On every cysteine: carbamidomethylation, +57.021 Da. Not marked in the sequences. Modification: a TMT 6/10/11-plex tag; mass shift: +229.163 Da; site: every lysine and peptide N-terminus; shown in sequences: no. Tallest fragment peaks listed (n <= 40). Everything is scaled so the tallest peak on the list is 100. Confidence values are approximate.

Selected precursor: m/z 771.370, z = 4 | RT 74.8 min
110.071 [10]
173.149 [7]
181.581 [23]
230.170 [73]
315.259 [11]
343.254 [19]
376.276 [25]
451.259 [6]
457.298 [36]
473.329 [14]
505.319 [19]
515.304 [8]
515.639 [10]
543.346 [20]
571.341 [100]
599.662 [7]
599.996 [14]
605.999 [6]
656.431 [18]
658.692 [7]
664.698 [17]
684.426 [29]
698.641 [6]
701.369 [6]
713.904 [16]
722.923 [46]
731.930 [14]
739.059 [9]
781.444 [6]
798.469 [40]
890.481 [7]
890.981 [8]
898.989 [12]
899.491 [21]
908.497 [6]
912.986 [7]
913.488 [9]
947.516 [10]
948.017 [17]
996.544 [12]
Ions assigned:
ion	m/z
whole tag	230.170
a1+	315.259
b1+	343.254
y1+	376.276
b2+	457.298
y2+	505.319
a3+	543.346
b3+	571.341
a4+	656.431
b4+	684.426
b5-NH3+	781.444
b5+	798.469
Possible peptides: {"INNINPPS[+79.9663]S[+79.9663]DINS[+79.9663]RKNDEK": "80%", "anything else": "20%"}
Observed mass: 3081.451 Da

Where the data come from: Material from Plasmodium falciparum 3D7 was analysed. Sample conditions: strain: 3D7 DiCre PP7-HA:loxP; material: schizonts (saponin-lysed parasite pellet); medium: RPMI 1640 with Albumax II in human erythrocytes; extract: SMOAC phosphopeptide enrichment, basic reversed-phase fractionation; tmt channels: vehicle (DMSO) vs rapamycin-induced PP7 disruption, 5 each; fraction: fraction 4. The digest was prepared with trypsin. Instrument: Orbitrap Eclipse (fragmentation by HCD).